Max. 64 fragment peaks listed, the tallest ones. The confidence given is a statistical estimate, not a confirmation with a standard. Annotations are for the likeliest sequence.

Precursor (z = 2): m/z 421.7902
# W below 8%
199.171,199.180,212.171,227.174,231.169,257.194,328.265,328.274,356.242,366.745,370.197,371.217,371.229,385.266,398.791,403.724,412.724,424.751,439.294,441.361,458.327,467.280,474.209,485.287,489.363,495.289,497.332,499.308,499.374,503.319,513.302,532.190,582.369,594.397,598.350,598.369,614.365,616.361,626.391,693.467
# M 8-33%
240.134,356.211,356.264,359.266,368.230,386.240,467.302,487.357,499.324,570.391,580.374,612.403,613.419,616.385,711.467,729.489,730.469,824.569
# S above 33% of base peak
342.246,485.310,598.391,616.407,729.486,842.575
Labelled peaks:
231.169  y2 +VL
359.266  y3 +K
487.357  y4 +K
616.407  y5 +E
729.486  y6 +L
227.174  b2 +LL
356.211  b3 +E
612.403  b5 +KK
711.467  b6 +V
356.242  b6(2+)
598.391  y5-H2O
467.280  b4-NH3
594.397  b5-H2O
693.467  b6-H2O
199.180  a2
356.264  internal KKV
371.229  internal LEK
386.240  internal EKK
499.324  internal LEKK
Hits:
#1 LLEKKVL 0.99
PTMs: none | Calculated mass: 841.5637 Da | Matched intensity: 49%

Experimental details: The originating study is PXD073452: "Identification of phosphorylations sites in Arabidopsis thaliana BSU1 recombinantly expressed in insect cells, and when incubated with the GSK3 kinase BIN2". The sample is from Arabidopsis thaliana. The protein sample was treated with chymotrypsin for digestion.